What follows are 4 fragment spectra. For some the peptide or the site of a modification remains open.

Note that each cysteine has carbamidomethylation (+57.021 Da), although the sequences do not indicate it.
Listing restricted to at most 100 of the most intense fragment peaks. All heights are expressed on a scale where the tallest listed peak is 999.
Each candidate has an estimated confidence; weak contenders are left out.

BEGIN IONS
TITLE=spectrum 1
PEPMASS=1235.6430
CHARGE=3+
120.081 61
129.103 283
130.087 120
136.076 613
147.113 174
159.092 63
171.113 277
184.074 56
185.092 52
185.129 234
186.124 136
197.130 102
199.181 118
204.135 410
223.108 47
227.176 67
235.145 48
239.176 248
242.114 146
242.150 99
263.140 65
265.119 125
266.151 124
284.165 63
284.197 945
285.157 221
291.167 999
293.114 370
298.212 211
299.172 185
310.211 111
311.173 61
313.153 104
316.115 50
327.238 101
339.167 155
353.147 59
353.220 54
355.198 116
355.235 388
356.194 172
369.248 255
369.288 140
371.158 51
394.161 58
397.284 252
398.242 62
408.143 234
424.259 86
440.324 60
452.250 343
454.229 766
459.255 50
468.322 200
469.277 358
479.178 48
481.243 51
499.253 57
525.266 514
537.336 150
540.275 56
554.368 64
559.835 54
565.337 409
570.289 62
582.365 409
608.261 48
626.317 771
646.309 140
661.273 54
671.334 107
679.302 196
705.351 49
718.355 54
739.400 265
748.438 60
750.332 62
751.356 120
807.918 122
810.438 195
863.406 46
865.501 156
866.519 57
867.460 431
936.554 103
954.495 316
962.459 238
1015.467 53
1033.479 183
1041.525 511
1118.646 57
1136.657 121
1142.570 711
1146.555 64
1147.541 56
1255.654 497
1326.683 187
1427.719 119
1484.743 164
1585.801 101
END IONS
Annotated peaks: none made
Proposed sequence: no confident match

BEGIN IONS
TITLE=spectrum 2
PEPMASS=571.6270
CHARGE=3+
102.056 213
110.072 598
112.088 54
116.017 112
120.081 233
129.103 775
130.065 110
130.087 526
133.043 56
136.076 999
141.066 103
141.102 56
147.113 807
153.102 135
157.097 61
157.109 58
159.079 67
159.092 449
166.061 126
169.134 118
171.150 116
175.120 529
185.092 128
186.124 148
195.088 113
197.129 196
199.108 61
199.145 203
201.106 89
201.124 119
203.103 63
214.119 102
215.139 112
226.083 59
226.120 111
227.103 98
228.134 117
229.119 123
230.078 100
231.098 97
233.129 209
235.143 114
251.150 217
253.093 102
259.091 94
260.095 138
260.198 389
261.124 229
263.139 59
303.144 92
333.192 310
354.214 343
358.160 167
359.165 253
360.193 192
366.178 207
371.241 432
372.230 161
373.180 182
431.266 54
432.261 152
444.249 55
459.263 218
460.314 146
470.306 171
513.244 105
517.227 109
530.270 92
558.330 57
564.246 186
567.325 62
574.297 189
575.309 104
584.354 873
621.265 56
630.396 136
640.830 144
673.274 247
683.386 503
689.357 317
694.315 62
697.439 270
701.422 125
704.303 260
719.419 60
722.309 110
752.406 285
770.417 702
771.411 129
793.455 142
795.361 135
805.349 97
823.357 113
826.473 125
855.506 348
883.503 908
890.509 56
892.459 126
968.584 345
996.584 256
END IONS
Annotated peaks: none made
Proposed sequence: none found

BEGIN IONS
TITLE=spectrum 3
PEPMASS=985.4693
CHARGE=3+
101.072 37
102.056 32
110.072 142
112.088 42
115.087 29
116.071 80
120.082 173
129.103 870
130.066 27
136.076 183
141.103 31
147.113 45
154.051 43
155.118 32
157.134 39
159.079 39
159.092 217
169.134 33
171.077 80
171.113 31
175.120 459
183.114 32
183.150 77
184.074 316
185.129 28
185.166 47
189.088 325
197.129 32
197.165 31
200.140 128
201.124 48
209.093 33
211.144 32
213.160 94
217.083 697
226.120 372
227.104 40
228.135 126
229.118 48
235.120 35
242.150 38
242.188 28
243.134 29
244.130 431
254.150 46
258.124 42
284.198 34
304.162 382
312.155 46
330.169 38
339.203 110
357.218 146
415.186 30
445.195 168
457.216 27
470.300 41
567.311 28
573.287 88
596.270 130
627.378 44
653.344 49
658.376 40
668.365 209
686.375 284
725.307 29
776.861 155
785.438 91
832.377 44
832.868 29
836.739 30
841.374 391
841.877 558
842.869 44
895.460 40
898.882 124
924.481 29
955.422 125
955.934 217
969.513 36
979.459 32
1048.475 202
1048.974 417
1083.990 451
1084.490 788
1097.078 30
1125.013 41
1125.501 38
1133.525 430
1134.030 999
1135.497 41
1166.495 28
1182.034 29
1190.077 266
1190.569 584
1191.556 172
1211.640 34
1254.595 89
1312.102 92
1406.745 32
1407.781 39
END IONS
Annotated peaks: none made
Proposed sequence: none found

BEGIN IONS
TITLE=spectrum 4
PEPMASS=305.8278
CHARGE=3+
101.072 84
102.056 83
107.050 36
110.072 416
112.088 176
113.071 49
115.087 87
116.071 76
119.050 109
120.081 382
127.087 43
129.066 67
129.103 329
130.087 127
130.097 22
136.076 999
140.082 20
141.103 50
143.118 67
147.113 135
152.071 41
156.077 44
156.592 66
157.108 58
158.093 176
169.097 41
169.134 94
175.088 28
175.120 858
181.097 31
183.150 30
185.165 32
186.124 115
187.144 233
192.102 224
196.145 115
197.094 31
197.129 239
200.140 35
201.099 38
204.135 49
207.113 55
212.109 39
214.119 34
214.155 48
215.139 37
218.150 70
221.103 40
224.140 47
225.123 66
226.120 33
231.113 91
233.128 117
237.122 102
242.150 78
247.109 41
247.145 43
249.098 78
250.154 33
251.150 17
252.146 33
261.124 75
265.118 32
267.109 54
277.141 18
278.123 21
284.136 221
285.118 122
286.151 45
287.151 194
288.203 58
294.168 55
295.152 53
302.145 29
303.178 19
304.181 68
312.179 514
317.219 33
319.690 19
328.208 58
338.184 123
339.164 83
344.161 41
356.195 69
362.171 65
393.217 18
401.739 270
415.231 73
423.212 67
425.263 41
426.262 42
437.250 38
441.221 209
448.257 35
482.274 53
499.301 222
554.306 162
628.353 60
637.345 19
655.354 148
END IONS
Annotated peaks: none made
Proposed sequence: unknown

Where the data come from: Sample source (organism): Neurospora crassa. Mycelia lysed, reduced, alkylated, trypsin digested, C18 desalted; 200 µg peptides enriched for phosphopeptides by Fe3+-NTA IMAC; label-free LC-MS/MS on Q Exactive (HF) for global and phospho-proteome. Conditions of this sample: strain: FGSC 2489; genotype: wild type; medium: Vogel's salts, pre-grown on 2% sucrose; treatment: D-xylose; dose: 2 mM; time: 2 minute. enzyme=trypsin.